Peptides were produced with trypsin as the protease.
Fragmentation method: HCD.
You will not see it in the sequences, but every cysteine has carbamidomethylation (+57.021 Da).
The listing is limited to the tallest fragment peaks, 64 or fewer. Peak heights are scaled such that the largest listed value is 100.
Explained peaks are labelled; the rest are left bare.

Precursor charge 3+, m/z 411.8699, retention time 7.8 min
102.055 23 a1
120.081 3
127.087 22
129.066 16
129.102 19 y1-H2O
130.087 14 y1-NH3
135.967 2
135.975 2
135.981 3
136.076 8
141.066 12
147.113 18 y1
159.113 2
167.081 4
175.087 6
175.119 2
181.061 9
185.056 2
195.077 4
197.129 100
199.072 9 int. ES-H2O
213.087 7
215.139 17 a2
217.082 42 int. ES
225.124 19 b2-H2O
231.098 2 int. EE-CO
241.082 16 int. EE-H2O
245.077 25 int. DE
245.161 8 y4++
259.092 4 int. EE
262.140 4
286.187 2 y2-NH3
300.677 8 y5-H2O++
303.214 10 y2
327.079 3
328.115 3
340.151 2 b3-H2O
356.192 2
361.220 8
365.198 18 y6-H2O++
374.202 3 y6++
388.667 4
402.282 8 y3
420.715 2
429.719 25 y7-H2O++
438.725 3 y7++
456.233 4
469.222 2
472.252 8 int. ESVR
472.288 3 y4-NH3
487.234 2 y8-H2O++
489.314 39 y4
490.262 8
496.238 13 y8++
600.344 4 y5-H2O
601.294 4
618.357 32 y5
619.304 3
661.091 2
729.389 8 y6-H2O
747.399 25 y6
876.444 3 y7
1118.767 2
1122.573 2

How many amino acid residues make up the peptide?
Peptide length = 10 residues.

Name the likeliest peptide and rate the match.
ELDEEESVRK
Confidence: 99%

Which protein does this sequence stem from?
KIF-binding protein (Kifbp, Q6ZPU9), residues 347 to 356.

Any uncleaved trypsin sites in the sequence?
Count: 1. Location: after R9.

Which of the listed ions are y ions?
y1, y2, y3, y4, y5, y6, y7 and y8.